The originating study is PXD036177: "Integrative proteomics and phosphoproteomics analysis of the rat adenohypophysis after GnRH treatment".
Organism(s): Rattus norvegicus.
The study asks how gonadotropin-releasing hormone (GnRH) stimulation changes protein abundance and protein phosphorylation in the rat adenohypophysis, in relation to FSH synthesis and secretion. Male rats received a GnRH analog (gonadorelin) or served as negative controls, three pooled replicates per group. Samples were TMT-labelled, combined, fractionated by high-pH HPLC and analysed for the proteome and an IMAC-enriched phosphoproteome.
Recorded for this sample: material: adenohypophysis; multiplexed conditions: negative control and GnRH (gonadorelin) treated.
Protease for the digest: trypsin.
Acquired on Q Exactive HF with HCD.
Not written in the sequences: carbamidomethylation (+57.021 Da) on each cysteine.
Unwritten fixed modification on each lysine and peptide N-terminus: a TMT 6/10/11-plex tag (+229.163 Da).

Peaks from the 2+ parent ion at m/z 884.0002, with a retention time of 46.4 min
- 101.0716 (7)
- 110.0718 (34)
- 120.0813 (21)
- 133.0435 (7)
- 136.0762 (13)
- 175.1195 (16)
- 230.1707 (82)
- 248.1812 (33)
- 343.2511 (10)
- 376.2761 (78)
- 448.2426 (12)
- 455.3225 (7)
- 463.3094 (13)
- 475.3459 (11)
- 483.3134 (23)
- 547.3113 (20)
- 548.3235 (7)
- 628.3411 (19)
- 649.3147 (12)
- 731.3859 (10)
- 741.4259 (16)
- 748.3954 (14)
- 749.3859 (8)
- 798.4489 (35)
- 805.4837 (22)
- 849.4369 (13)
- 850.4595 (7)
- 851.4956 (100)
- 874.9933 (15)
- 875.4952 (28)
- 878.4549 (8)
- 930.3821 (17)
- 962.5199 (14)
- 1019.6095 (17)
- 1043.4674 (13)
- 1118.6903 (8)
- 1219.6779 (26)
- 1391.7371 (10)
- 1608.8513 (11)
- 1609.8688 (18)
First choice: SNSMVTLGCLVK
Conf.: firm, 99%
PTMs: only the fixed ones
Theoretical neutral mass: 1765.9836 Da
Bonds covered: 6 of 11
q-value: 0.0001
Neutral mass: 1765.986 Da
Order not fixed by the main ion series: S1-M4, G8-L10
Fragment annotation:
imm C(cam) 133.0435
cleaved tag 230.1707
y1 376.2761
y2 475.3459
b4 649.3147
b5 748.3954
y5 805.4837
b6 849.4369
precursor-18^2 874.9933
precursor-17^2 875.4952
b7 962.5199
y7 1019.6095
y8 1118.6903
b11 1391.7371